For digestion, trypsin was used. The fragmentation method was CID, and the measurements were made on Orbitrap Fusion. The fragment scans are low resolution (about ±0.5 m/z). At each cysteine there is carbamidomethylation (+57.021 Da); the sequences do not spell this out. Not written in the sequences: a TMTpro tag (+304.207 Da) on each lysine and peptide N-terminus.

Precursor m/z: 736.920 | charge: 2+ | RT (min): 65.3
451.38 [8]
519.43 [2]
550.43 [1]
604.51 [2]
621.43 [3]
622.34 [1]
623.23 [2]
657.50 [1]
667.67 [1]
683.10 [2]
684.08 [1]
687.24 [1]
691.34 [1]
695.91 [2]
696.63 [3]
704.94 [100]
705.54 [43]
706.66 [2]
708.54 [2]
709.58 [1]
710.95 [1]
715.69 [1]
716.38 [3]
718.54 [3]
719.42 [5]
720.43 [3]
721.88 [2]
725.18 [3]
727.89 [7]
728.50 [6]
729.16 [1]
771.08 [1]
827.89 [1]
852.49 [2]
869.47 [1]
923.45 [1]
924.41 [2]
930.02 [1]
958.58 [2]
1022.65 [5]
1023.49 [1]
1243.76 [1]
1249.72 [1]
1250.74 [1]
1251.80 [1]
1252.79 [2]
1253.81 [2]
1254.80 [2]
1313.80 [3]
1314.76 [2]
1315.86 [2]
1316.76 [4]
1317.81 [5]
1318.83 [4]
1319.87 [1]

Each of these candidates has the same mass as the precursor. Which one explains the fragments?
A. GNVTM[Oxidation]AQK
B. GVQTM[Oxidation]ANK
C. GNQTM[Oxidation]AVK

Result: C, GNQTM[Oxidation]AVK.

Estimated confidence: 98%
Matched peaks:
- y1, 451.38
- y3, 621.43
- b4, 705.54
- b7, 1022.65
- precursor-H2O++, 727.89
- y3 iso1, 622.34
- b4 iso1, 706.66
- b7 iso1, 1023.49